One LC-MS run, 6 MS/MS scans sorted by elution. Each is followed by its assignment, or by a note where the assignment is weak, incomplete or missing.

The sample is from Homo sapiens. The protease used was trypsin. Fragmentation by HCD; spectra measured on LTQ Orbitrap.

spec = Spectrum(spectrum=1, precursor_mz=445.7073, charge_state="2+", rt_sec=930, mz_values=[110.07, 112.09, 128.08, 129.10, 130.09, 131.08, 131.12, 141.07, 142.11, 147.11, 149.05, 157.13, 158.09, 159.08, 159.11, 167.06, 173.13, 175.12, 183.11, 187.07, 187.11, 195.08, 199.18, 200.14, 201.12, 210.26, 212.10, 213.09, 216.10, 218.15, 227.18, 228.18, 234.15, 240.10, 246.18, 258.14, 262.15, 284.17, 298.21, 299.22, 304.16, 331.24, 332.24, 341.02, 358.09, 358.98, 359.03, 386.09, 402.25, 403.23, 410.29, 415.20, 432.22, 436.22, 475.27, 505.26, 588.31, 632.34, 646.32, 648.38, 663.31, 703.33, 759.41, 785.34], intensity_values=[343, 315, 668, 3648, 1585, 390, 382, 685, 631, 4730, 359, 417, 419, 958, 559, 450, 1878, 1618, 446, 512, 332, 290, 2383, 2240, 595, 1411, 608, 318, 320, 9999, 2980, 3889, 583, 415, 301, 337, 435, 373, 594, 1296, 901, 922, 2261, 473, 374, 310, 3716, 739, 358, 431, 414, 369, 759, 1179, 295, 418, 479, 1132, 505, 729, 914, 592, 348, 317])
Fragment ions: {"Imm-R-NH3": 112.09, "y1-NH3": 158.09, "a2": 159.08, "y1": 175.12, "b2": 187.07, "a3": 216.10, "y3": 403.23, "y5": 646.32, "y6": 703.33}
Best match: ADGNEDLR isolated at M+1 (low, 45%)

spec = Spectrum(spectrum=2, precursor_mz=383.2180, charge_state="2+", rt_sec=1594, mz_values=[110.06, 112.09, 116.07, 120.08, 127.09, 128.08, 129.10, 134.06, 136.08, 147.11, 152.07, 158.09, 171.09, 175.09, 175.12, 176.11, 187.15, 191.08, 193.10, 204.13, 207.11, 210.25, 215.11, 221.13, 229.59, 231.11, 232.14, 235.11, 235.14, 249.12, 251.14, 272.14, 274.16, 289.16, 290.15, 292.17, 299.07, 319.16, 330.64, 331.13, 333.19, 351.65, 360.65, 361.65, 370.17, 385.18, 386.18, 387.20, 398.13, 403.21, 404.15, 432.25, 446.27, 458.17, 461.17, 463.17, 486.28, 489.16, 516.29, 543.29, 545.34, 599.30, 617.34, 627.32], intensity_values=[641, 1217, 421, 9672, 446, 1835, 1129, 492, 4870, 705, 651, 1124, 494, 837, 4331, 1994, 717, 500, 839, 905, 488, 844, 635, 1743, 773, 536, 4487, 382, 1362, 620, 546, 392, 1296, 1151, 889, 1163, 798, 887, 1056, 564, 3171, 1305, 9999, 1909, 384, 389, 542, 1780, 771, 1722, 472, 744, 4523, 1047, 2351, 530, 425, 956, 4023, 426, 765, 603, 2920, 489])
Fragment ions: {"Imm-R-NH3": 112.09, "Imm-F": 120.08, "y1-NH3": 158.09, "y1": 175.12, "y2-NH3": 215.11, "a2": 221.13, "b2-H2O": 231.11, "y2": 232.14, "b2": 249.12, "y3-NH3": 272.14, "y3": 289.16, "a3": 292.17}
Best match: FTARGGR isolated at M+1 (high, 90%)

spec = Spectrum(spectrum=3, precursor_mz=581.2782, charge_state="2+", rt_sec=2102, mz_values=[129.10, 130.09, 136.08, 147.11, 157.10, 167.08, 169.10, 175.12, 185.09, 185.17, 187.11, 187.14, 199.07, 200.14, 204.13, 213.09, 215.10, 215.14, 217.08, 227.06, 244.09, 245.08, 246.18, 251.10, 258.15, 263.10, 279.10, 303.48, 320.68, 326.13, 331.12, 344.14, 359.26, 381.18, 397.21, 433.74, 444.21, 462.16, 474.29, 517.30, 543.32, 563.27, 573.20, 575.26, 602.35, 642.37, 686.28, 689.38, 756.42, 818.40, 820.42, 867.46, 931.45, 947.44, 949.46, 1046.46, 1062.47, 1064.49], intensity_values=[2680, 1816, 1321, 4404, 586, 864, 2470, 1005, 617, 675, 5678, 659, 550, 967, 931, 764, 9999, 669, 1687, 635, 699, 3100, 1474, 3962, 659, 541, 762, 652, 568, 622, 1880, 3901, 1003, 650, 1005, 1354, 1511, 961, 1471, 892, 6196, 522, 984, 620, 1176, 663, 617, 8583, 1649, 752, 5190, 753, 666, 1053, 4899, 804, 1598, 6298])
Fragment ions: {"y1-H2O": 129.10, "y1-NH3": 130.09, "y1": 147.11, "a2": 187.11, "b2": 215.10, "y2": 246.18, "b3": 326.13, "int SQD": 331.12, "y3": 359.26, "y4": 474.29, "y5": 602.35, "y6": 689.38, "y7-H2O": 818.40, "y8": 947.44, "y9": 1062.47}
Best match: VDE(-h2o)M(ox)SQDIVK (moderate, 80%); or VDEM(ox)S(-h2o)QDIVK (very low, 10%)
These differ only in where the modification sits.

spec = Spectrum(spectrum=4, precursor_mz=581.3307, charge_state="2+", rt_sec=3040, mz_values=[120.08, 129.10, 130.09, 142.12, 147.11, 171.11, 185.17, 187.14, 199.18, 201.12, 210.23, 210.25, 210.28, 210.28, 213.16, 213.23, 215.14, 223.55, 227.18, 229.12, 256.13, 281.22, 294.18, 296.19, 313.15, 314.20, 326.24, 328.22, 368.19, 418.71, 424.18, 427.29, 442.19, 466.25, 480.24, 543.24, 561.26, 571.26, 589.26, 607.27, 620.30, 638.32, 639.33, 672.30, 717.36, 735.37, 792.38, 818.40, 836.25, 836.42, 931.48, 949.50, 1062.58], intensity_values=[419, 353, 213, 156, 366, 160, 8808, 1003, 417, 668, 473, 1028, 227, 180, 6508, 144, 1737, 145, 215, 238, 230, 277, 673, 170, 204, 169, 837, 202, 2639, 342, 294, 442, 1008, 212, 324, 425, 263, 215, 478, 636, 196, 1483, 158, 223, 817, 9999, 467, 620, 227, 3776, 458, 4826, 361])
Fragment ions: {"y1-H2O": 129.10, "y1-NH3": 130.09, "y1": 147.11, "a2": 185.17, "int II-CO": 199.18, "b2": 213.16, "int II": 227.18, "b3": 326.24, "y7++": 418.71, "y8-H2O++": 466.25, "y7-H2O": 818.40, "y7": 836.42, "y8-H2O": 931.48, "y8": 949.50, "y9": 1062.58}
Best match: VIIM(diox)ILNGEK (very low, 35%)

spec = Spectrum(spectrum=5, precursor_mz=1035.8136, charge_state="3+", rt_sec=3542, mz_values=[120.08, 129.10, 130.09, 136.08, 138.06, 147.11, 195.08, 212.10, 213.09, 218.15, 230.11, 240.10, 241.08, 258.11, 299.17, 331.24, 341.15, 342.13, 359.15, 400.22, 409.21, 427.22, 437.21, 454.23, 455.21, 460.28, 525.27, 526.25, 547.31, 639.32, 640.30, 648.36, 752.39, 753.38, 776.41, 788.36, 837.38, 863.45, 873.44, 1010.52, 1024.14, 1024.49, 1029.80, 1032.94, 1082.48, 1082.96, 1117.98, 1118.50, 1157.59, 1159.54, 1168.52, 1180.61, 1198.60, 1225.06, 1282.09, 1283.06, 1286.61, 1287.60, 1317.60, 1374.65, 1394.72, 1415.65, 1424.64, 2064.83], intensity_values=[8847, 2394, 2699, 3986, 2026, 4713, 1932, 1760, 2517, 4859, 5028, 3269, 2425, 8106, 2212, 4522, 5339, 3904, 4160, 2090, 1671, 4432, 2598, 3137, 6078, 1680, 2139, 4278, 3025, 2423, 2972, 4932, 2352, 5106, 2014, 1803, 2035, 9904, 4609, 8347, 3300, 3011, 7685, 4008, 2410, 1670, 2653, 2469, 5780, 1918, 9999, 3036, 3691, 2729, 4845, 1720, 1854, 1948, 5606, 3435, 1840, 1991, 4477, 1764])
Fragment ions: {"Imm-F": 120.08, "y1-H2O": 129.10, "y1-NH3": 130.09, "Imm-Y": 136.08, "y1": 147.11, "y2": 218.15, "a2": 230.11, "b2-H2O": 240.10, "b2-NH3": 241.08, "b2": 258.11, "int LAN": 299.17, "y3": 331.24, "b3-H2O": 341.15, "b3-NH3": 342.13, "b3": 359.15, "int TLAN": 400.22, "b4-H2O": 454.23, "b4-NH3": 455.21, "y4": 460.28, "b5-H2O": 525.27, "b5-NH3": 526.25, "y5": 547.31, "b6-H2O": 639.32, "b6-NH3": 640.30, "y6": 648.36, "b7-H2O": 752.39, "b7-NH3": 753.38, "y7": 776.41, "y8": 863.45, "y9": 1010.52, "precursor-H2O+++": 1029.80, "y17++": 1032.94, "y18++": 1082.48, "y19++": 1117.98, "y10": 1157.59, "y20++": 1168.52, "y21++": 1225.06, "y22++": 1282.09, "y11": 1286.61, "y23++": 1317.60, "y12": 1415.65, "y25++": 1424.64, "y17": 2064.83}
Best match: QETLANITAVSYDFDEEFFSQTSELAK plus a sodium ion in place of a proton (+21.982 Da), site not determined (high, 90%)

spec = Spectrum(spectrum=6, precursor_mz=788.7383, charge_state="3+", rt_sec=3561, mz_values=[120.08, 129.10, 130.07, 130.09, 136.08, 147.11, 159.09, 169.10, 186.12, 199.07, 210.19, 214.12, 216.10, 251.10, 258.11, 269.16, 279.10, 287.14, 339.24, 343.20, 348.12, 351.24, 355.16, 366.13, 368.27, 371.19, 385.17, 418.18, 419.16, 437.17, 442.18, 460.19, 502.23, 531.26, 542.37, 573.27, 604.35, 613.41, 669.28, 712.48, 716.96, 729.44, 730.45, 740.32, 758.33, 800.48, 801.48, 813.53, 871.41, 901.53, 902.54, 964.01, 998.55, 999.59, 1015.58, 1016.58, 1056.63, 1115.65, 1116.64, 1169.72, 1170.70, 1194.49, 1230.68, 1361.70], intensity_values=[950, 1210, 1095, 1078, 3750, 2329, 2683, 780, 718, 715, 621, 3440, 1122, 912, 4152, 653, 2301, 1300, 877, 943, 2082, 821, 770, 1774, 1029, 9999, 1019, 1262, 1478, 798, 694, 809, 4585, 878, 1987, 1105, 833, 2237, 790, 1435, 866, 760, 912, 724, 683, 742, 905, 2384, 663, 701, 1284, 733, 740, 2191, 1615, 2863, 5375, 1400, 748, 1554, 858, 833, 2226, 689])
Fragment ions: {"y1-H2O": 129.10, "y1-NH3": 130.09, "y1": 147.11, "y6": 729.44, "y7": 800.48, "y7 13C": 801.48, "y8": 901.53, "y9-NH3": 998.55, "y9": 1015.58, "y9 13C": 1016.58}
Best match: MAEEGIAAGGVM(ox)DVNTALQEVLK isolated at M+2 (very low, 30%); or M(ox)AEEGIAAGGVMDVNTALQEVLK isolated at M+2 (very low, 25%)
These differ only in where the modification sits.